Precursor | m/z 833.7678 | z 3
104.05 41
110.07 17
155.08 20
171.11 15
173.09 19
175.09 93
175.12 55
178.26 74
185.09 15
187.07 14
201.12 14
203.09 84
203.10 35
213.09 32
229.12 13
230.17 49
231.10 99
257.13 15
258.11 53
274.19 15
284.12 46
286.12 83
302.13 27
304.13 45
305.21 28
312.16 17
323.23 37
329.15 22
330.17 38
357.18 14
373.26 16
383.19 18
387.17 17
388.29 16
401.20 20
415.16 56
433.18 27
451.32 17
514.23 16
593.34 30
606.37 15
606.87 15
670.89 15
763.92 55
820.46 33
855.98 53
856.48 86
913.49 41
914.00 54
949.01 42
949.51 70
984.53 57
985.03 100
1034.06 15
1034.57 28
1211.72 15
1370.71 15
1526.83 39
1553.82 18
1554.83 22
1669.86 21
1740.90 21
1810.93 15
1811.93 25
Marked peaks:
mz,ion
104.05,imm M
155.08,int. AT-H2O
171.11,int. VA
173.09,int. AT
175.09,a2
175.12,y1
187.07,int. AD
201.12,int. EV-CO
203.09,b2
203.10,int. TE-CO
213.09,int. TE-H2O
229.12,int. EV
231.10,int. TE
258.11,int. AAD
274.19,y2
284.12,int. ATE-H2O
286.12,b3-H2O
302.13,int. ATE
304.13,b3
305.21,cleaved tag
312.16,int. TEV-H2O
329.15,int. AADA
330.17,int. TEV
357.18,int. VAAD
373.26,y3
401.20,int. ATEV
415.16,b4-H2O
433.18,b4
514.23,b5-H2O
593.34,y5
606.37,y7++
606.87,y7++ iso1
670.89,y8++
763.92,y10++
820.46,y11++
855.98,y12++
856.48,y12++ iso1
913.49,y13++
914.00,y13++ iso1
949.01,y14++
949.51,y14++ iso1
984.53,y15++
985.03,y15++ iso1
1034.06,y16++
1034.57,y16++ iso1
1211.72,y7
1526.83,y10
Possible peptides:
  MATEVAADALGEEWK[TMTpro]GYVVR [99%]
Mass error: +0.6 ppm | Explained intensity: 82% | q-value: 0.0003 | Protein: Small ribosomal subunit protein eS6 (Rps6, P62754) | Position in protein: 32-51 | Organism: Mus musculus | Precursor neutral mass: 2498.282 Da | Order taken from the database: M1-A2, G11-E12, W14-K15, G16-Y17

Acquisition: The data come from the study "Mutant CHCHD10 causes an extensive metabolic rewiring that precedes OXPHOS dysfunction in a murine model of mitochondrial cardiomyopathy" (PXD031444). The sample derives from Mus musculus. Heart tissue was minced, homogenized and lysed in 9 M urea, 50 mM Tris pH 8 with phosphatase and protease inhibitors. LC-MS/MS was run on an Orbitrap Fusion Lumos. Sample conditions: material: heart. Digestion enzyme: trypsin. MS/MS on Orbitrap Fusion Lumos, fragmentation by HCD.